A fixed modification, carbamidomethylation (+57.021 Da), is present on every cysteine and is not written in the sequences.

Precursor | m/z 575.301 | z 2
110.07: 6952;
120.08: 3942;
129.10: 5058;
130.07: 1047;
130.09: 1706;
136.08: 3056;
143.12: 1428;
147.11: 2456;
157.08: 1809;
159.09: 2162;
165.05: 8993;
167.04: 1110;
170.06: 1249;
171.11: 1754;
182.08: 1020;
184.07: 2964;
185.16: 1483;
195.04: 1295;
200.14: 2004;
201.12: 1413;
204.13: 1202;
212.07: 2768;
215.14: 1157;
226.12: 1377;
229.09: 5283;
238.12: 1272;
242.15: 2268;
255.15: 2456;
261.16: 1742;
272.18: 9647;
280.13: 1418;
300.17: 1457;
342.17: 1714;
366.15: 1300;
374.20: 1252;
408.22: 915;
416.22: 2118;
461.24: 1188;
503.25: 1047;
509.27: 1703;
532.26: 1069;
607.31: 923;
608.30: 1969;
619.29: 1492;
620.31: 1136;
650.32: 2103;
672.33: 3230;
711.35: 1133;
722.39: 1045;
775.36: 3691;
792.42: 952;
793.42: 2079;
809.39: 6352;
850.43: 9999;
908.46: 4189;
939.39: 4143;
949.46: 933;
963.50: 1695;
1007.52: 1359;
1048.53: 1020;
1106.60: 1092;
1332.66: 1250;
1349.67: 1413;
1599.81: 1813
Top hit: WLSIFSPDGK - about even; WISIFSPDGK - about even
Mass alone cannot separate the I and L versions.
Measured neutral mass: 1148.587 Da
Interpreted peaks (best match):
  147.11 y1 +K
  204.13 y2 +G
  416.22 y4 +PD
  503.25 y5 +S
  650.32 y6 +F
  850.43 y8 +SI
  963.50 y9 +L
  300.17 b2 +WL
  129.10 y1-H2O
  130.09 y1-NH3
  272.18 a2
  120.08 immonium F
  159.09 immonium W

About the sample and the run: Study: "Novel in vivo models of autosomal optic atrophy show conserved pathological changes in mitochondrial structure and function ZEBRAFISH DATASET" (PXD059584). Sampled organism(s): Danio rerio. Proteolytic enzyme: trypsin. The experiment used Q Exactive as its mass spectrometer. These are deconvoluted peaks, so an ion of higher charge, the precursor included, can appear at its 1+ m/z.